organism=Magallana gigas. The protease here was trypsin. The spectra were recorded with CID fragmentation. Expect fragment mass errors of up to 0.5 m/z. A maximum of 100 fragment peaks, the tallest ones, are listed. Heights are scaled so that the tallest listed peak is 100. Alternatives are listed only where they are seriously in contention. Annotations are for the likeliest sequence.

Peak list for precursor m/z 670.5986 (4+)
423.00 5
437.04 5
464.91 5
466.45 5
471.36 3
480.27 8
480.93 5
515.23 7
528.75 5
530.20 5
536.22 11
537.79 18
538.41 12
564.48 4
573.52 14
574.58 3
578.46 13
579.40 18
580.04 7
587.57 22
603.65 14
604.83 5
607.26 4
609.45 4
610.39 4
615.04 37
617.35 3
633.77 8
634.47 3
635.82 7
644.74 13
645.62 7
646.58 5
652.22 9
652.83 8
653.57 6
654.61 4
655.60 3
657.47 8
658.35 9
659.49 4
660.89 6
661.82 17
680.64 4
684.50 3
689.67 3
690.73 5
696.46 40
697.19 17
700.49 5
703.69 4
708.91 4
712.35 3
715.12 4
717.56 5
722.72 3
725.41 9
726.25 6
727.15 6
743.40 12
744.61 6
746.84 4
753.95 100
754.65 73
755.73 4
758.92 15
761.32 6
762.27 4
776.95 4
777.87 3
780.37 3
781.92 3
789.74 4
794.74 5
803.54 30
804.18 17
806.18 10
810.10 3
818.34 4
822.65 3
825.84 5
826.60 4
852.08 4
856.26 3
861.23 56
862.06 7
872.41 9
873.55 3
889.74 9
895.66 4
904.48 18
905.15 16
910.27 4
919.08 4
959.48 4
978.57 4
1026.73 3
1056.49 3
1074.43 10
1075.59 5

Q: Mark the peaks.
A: 536.22 (y13 3+); 537.79 (b9 2+); 579.40 (y9 2+); 587.57 (b10 2+); 603.65 (y15 3+); 615.04 (y10 2+); 644.74 (b11 2+); 657.47 (y5); 696.46 (y11 2+); 725.41 (b6); 753.95 (y12 2+); 803.54 (y13 2+); 861.23 (y14 2+); 872.41 (b7); 873.55 (b7 M+1); 904.48 (y15 2+); 959.48 (b8); 1074.43 (b9); 1075.59 (b9 M+1)

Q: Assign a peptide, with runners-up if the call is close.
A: FVHLLDFSDVDYAEEIELQKIR (0.99)

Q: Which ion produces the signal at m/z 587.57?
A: What appears at m/z 587.57 is b10 2+, namely the first 10 residues (FVHLLDFSDV), charge 2+.

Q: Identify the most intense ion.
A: It is y12 2+ at m/z 753.95: the last 12 residues (DYAEEIELQKIR), charge 2+.

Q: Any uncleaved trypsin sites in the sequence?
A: Missed cleavage count: 1; located after K20.